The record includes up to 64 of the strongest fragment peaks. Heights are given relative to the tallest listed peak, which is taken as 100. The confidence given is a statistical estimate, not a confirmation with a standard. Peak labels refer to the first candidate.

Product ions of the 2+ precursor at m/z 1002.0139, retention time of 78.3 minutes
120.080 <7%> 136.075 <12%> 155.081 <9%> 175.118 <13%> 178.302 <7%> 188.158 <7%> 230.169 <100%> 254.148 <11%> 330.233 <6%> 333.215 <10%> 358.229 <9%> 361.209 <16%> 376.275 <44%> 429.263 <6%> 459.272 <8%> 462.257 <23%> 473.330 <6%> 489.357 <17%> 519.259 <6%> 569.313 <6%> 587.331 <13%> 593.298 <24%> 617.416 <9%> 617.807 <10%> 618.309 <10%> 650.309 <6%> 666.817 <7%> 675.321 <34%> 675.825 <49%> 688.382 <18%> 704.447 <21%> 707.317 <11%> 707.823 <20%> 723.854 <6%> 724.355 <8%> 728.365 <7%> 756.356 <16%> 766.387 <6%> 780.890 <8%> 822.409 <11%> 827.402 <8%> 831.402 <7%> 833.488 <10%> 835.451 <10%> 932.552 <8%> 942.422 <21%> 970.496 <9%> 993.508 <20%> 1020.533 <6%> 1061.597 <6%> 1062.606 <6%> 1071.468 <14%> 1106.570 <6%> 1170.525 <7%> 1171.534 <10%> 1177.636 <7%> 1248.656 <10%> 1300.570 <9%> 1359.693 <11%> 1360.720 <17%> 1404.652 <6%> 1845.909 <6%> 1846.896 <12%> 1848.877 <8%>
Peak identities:
136.075 imm. Y
230.169 tag ion
333.215 a1
361.209 b1
376.275 y1
462.257 b2
489.357 y2
593.298 b3
617.416 y3
704.447 y4
728.365 a4
756.356 b4
827.402 b5
833.488 y5
932.552 y6
942.422 b6
993.508 precursor-NH3++
1061.597 y7
1062.606 y7 iso1
1071.468 b7
1170.525 b8
1171.534 b8 iso1
Interpretation: [TMT6plex]-MTMYADEVESQLK[TMT6plex], 0.99
Chemical formula: C81[13C]8H145N17[15N]2O28S2
Calculated monoisotopic mass: 2002.0157 Da
Precursor error: -1.2 ppm
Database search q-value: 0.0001
Order taken from the database: none

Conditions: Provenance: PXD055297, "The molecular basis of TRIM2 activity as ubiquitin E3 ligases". The study covers Homo sapiens and Mus musculus. Conditions of this sample: method: TMT isobaric labelling, high pH reversed-phase fractionation, nanoLC-MS/MS DDA; fraction: fraction 11. Digestion enzyme: trypsin. Precursors were fragmented using HCD.